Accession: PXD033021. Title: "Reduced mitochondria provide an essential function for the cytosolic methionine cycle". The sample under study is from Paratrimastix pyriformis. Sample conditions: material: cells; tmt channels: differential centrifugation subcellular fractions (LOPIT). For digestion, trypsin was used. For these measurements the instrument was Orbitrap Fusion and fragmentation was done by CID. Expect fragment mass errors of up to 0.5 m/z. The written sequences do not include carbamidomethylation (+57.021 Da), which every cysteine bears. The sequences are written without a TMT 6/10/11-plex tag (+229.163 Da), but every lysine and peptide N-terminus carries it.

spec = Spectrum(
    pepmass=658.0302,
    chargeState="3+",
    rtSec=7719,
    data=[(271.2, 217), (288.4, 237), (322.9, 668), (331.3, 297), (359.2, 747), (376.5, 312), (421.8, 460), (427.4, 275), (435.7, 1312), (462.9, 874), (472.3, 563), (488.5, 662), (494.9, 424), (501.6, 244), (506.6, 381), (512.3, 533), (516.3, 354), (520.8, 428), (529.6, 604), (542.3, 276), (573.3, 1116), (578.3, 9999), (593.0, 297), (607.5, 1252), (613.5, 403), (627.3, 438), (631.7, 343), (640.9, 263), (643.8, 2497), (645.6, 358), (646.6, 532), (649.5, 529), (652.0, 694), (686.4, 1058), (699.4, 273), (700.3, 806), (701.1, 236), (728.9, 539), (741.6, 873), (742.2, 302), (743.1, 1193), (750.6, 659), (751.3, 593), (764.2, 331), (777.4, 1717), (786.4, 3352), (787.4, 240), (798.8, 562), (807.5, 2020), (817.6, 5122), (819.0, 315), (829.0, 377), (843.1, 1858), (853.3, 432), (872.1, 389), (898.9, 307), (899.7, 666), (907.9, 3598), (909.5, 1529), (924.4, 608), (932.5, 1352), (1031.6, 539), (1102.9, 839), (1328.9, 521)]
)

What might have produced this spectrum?
EERPEAVDMLTAILR (confidence 0.99)

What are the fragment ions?
| m/z | ion |
|---|---|
| 288.4 | y2 |
| 472.3 | y4 |
| 573.3 | y5 |
| 686.4 | y6 |
| 817.6 | y7 |
| 932.5 | y8 |
| 1031.6 | y9 |
| 516.3 | y9(2+) |
| 1102.9 | y10 |
| 1328.9 | y12 |
| 743.1 | y13(2+) |
| 807.5 | y14(2+) |
| 359.2 | b1 |
| 488.5 | b2 |
| 322.9 | b3(2+) |
| 741.6 | b4 |
| 435.7 | b5(2+) |
| 520.8 | b7(2+) |
| 578.3 | b8(2+) |
| 643.8 | b9(2+) |
| 700.3 | b10(2+) |
| 786.4 | b12(2+) |
| 843.1 | b13(2+) |
| 899.7 | b14(2+) |
| 271.2 | y2-NH3 |
| 607.5 | y11-H2O(2+) |
| 777.4 | b12-H2O(2+) |
| 331.3 | a1 |

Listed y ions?
y2, y4, y5, y6, y7, y8, y9, y10, y12, y13 and y14.

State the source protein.
Cell division cycle protein 27 (PAPYR_3745, A0ABQ8ULF0), residues 1740 to 1754; the same sequence is also encoded elsewhere (other genes: 1).